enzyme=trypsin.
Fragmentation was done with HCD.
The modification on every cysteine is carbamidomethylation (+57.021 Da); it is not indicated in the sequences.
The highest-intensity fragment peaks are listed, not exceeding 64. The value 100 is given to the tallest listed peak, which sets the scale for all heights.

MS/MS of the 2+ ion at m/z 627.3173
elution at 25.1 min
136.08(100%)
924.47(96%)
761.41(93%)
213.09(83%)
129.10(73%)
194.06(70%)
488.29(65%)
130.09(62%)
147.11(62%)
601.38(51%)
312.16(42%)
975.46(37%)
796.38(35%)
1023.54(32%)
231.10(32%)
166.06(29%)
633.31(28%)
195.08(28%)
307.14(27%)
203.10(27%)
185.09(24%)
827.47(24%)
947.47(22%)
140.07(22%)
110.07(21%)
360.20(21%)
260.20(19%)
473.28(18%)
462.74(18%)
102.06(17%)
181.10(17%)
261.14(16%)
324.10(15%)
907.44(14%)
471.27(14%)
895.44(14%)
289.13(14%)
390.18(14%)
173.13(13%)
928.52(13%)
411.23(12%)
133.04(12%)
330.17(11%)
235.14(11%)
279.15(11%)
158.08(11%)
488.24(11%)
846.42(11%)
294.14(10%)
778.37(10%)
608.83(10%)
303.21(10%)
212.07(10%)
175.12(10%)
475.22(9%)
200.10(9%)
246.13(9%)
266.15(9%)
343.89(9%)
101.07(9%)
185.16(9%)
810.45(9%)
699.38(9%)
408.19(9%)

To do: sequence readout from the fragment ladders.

The neutral mass calculated from the precursor m/z 627.3173 and charge 2+ is 1252.620 Da.

From the C-terminus, the y series, with water plus one proton (19.018) as its origin:
y1 147.11: +128.09 = K
y2 303.21: +156.10 = R
y4 488.29: +185.08 = perhaps A + N, or G + Q (order unknown)
y5 601.38: +113.09 = L/I
y6 761.41: +160.03 = C(+57.02)
y7 924.47: +163.06 = Y
y8 1023.54: +99.07 = V
The last y ion falls 230.09 short of MH+, which corresponds to perhaps E + T (order unknown)

For the b series, read from the N-terminus and start from a proton (1.007):
b2 231.10: +230.09 = perhaps E + T, or M + V (order unknown)
b3 330.17: +99.07 = V

Putting the steps together: [230.09 Da]VYCL[185.08 Da]RK. This is not a full sequence. L stands for leucine or isoleucine, which have the same mass.

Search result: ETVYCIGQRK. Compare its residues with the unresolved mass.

- ET: calculated 230.090, observed 230.09
- GQ: calculated 185.080, observed 185.08
Calculated mass 1252.623 Da; observed 1252.620 Da.

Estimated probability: 99%
Explained peaks: [(101.07, "Imm-Q"), (102.06, "a1"), (129.10, "y1-H2O"), (130.09, "y1-NH3"), (133.04, "Imm-C(cam)"), (136.08, "Imm-Y"), (147.11, "y1"), (203.10, "a2"), (213.09, "b2-H2O"), (231.10, "b2"), (303.21, "y2"), (312.16, "b3-H2O"), (324.10, "int. YC"), (330.17, "b3"), (462.74, "y7 2+"), (471.27, "y4-NH3"), (475.22, "b4-H2O"), (488.29, "y4"), (601.38, "y5"), (761.41, "y6"), (907.44, "y7-NH3"), (924.47, "y7"), (1023.54, "y8")]